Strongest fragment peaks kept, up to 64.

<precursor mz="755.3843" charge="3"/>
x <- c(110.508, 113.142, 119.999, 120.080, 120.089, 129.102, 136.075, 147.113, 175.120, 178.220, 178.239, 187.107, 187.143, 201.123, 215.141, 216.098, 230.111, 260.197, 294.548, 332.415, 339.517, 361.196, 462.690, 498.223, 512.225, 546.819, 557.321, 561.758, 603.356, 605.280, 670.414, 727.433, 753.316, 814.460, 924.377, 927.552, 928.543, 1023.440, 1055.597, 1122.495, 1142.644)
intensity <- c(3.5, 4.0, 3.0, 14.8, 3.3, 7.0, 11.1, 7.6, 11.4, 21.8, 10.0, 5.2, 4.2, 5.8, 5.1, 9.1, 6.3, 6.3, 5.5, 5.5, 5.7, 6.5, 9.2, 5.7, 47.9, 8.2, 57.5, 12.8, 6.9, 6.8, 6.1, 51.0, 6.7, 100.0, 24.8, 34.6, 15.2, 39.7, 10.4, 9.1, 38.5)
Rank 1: FMQQM(ox)AGNVVSQLSGLPVWR (confidence 0.60) / FM(ox)QQMAGNVVSQLSGLPVWR (confidence 0.40)
The site of the modification is ambiguous.
Taxon: Mus musculus
Neutral mass: 2263.131 Da
Fragment matches (best match):
Imm-F: 120.080
y1: 175.120
int(VS): 187.107
int(LS): 201.123
int(SQ): 216.098
y2: 361.196
y4: 557.321
y5: 670.414
y6: 727.433
b6: 753.316
y7: 814.460
b8: 924.377
y8: 927.552
b9: 1023.440
y9: 1055.597
b10: 1122.495
y10: 1142.644

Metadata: Organism of origin: Mus musculus. The sample: strain: MIN6; material: small extracellular vesicles from beta cells. Enzyme used for proteolysis: trypsin. The fragmentation method was HCD, and the measurements were made on Orbitrap Fusion Lumos.